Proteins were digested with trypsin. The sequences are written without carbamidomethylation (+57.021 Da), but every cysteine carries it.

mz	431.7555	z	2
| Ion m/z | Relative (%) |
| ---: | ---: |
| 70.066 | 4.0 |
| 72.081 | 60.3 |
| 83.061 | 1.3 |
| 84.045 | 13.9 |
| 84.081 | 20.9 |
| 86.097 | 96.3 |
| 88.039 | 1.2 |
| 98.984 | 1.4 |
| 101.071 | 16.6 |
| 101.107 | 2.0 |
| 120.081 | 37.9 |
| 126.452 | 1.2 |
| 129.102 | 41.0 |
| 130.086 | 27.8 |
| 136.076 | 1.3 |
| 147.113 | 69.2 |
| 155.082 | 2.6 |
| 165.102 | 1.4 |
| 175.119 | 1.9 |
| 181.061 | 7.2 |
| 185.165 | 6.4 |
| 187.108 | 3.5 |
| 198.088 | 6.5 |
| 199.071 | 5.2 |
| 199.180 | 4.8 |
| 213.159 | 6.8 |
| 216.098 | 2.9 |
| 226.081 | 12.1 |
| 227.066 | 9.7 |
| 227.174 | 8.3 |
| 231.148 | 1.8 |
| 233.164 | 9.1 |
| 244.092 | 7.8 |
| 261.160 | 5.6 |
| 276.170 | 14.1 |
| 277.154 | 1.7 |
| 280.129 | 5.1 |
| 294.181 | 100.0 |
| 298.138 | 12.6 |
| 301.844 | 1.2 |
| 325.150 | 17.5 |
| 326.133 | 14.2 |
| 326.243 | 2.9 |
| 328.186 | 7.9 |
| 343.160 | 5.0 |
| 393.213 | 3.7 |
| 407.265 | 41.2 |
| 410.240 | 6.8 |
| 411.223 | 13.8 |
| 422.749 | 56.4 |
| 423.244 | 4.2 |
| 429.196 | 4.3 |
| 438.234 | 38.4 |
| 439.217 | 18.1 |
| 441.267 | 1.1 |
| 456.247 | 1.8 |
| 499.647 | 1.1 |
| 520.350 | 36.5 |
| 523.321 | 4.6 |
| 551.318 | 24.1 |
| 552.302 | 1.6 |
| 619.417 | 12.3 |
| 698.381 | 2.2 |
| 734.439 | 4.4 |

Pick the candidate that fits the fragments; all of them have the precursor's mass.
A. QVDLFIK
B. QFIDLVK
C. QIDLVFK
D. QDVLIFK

D - QDVLIFK. A count of matched b and y ions gives 6 for A, 2 for B, 3 for C and 9 for D.

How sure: secure
Fragment annotation: 72.081: immonium V | 84.045: immonium Q-NH3 | 84.081: immonium K-NH3 | 86.097: immonium L/I | 88.039: immonium D | 101.071: a1 | 101.107: immonium K | 120.081: immonium F | 129.102: y1-H2O | 130.086: y1-NH3 | 147.113: y1 | 185.165: int VL-CO | 199.180: int LI-CO | 213.159: int VL | 216.098: a2 | 226.081: b2-H2O | 227.066: b2-NH3 | 227.174: int LI | 233.164: int IF-CO | 244.092: b2 | 261.160: int IF | 276.170: y2-H2O | 277.154: y2-NH3 | 294.181: y2 | 325.150: b3-H2O | 326.133: b3-NH3 | 326.243: int VLI | 328.186: int DVL | 343.160: b3 | 407.265: y3 | 422.749: parent-H2O^2+ | 423.244: parent-NH3^2+ | 438.234: b4-H2O | 439.217: b4-NH3 | 441.267: int DVLI | 456.247: b4 | 520.350: y4 | 551.318: b5-H2O | 552.302: b5-NH3 | 619.417: y5 | 698.381: b6-H2O | 734.439: y6